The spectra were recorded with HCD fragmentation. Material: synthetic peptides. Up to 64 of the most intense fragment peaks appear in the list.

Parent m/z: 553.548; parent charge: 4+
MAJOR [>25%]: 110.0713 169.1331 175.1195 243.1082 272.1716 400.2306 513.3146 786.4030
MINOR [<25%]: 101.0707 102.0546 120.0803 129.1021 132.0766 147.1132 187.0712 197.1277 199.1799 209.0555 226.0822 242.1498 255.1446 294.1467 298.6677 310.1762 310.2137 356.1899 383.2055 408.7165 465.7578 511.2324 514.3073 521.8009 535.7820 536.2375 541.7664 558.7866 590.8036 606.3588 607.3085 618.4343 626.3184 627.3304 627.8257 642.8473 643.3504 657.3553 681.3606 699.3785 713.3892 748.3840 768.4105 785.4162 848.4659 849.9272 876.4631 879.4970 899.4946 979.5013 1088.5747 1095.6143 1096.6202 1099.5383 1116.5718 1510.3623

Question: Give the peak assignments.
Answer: y1 +R 175.12 | y2 +P 272.17 | y3 +Q 400.23 | y4 +L 513.31 | y6 +GE 699.38 | y7 +S 786.40 | y8 +L 899.49 | y10 +PV 1095.61 | b2 +NQ 243.11 | b3 +L 356.19 | b7 848.47 | b8 +M 979.50 | b9 +H 1116.57 | b9^2 558.79 | b10^2 +P 607.31 | b12^2 +VL 713.39 | b14^2 +SG 785.42 | b15^2 +E 849.93 | y2-NH3 255.14 | y3-NH3 383.21 | y6-H2O 681.36 | y7-H2O 768.41 | b2-NH3 226.08 | b9-NH3 1099.54 | b13-NH3^2 748.38 | internal PV-CO 169.13 | internal GE 187.07 | internal PV 197.13 | internal QL 242.15 | internal PVL 310.21 | internal HELM 511.23 | Imm-Q 101.07 | Imm-E 102.05 | Imm-H 110.07 | y10 iso1 1096.62

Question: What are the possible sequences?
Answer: NQLIHELMHPVLSGELQPR (near certain)

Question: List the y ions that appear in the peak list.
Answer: y1, y2, y3, y4, y6, y7, y8 and y10.